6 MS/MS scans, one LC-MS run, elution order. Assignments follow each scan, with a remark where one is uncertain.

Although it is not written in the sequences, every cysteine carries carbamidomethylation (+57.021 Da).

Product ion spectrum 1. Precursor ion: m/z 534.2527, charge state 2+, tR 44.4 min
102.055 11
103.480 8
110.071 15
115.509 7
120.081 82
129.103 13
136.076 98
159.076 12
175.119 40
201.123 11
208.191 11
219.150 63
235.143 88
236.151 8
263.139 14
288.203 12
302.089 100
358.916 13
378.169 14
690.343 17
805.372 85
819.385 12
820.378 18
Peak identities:
y1 +R: 175.119
y6: 690.343
y7 +E: 819.385
b3 +TFE: 378.169
imm(E): 102.055
imm(F): 120.081
Rank 1: TFEACNAVR
How sure: toss-up, 55%
Not ruled out: another sequence or form [toss-up, 45%]

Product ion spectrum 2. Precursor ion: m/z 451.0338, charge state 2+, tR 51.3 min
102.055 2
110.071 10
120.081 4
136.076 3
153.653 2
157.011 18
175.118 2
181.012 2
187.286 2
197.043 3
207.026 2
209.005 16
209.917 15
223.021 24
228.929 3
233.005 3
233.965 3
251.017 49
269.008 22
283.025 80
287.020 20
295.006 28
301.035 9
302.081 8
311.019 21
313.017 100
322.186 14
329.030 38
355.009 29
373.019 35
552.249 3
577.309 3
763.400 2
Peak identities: -
Rank 1: no reliable match

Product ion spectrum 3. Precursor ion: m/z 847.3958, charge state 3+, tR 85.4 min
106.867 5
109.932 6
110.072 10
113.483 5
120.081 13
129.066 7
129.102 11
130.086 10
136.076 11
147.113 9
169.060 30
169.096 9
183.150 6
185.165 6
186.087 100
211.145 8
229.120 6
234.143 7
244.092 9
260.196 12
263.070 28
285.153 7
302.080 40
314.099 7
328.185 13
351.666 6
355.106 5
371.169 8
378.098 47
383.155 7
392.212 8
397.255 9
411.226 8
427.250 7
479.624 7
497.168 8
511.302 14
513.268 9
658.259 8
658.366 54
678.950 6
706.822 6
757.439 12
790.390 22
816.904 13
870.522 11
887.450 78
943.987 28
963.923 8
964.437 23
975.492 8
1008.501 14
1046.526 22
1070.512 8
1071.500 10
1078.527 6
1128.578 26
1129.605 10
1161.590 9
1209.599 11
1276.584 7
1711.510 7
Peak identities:
y1 +K: 147.113
y2 +S: 234.143
y4 +SA: 392.212
y12: 1276.584
y17^2: 887.450
y18^2 +L: 943.987
y19^2 +E: 1008.501
b2 +M[Oxidation]D: 263.070
b3 +D: 378.098
y1-18: 129.102
y1-17: 130.086
b3-64: 314.099
imm(H): 110.072
imm(F): 120.081
imm(Y): 136.076
Rank 1: M[Oxidation]DDFELPVTSIDHYNNGLASASK
How sure: very likely, 90%

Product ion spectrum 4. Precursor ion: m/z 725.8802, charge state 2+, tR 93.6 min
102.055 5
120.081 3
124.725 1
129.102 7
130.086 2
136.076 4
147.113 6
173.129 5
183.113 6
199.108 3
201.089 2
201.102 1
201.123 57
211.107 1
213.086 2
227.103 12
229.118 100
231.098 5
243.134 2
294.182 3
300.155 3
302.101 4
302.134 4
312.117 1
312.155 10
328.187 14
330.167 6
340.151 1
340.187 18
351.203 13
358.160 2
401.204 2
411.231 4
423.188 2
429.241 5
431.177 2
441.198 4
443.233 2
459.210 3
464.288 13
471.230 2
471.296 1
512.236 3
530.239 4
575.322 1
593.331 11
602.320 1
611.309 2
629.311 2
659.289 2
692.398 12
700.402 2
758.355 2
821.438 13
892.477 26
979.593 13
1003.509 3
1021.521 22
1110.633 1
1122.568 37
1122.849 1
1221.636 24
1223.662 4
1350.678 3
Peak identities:
y1 +K: 147.113
y2 +F: 294.182
y3 +G: 351.203
y4 +L: 464.288
y5 +E: 593.331
y6 +V: 692.398
y7 +E: 821.438
y8 +A: 892.477
y9 +E: 1021.521
y10 +T: 1122.568
y11 +V: 1221.636
y12 +E: 1350.678
b2 +VE: 229.118
b3 +V: 328.187
b6 +TEA: 629.311
b7 +E: 758.355
y1-18: 129.102
y1-17: 130.086
y5-18: 575.322
y9-18: 1003.509
y11-18^2: 602.320
b2-18: 211.107
b6-18: 611.309
a2: 201.123
internal EA: 201.089
internal TE-18: 213.086
internal TE: 231.098
internal EL: 243.134
internal AEV: 300.155
internal TEA: 302.134
internal EVT-18: 312.155
internal EVT: 330.167
internal EVE-18: 340.151
internal EVE: 358.160
internal VTEA: 401.204
internal TEAE: 431.177
internal EVTE: 459.210
imm(E): 102.055
imm(F): 120.081
Rank 1: VEVTEAEVELGFK at M+1
How sure: very likely, 90%

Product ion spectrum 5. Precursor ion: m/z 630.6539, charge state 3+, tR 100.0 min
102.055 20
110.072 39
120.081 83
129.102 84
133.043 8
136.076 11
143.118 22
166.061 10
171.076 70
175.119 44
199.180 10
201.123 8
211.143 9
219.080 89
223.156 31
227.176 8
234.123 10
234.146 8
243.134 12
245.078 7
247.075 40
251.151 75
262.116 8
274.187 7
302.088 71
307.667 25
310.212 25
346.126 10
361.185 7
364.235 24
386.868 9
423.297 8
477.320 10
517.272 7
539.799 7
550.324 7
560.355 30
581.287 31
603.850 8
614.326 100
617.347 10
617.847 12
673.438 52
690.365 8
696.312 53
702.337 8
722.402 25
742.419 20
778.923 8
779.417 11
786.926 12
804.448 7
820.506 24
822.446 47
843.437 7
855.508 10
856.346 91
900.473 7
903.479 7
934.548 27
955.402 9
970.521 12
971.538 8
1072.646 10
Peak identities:
y1 +R: 175.119
y2 +V: 274.187
y4 +CF: 581.287
y5 +D: 696.312
y6 +C: 856.346
y7 +V: 955.402
b2 +IH: 251.151
b5 +PLV: 560.355
b6 +I: 673.438
b7 +F: 820.506
b8 +N: 934.548
a2: 223.156
internal PLV: 310.212
internal FNV: 361.185
internal PLVI: 423.297
imm(H): 110.072
imm(F): 120.081
imm(C(cam)): 133.043
Rank 1: IHPLVIFNVCDCFVR at M+1
How sure: very likely, 90%
Probable second peptide in the scan: HLILKEDDIVGILETEDIKDLKPLNDR, 5+, precursor 629.75. Ions: b3 364.235, b4 477.320, y4 517.272, y5 614.326, y6 742.419, y7 855.508

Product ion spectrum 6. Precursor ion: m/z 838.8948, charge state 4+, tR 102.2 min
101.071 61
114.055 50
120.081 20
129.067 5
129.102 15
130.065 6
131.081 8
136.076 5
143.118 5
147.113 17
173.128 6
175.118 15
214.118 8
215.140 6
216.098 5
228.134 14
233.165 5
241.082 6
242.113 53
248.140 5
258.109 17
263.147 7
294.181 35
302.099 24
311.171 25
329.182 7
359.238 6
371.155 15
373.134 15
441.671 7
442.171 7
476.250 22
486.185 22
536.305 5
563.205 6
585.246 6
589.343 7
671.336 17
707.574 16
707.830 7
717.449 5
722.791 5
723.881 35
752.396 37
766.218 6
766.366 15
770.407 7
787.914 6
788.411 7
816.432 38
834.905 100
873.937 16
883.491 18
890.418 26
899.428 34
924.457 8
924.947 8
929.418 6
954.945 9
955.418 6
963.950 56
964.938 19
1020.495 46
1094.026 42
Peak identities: -
Rank 1: no reliable match

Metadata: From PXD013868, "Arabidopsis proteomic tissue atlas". Species: Arabidopsis thaliana. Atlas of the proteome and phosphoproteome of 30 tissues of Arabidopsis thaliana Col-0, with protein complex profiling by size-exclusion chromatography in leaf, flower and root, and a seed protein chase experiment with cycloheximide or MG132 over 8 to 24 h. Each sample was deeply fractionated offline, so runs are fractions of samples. Recorded for this sample: strain: Columbia-0; genotype: wild type. The peptides come from proteins digested with trypsin. Tandem mass spectra were obtained on Q Exactive HF by means of HCD fragmentation.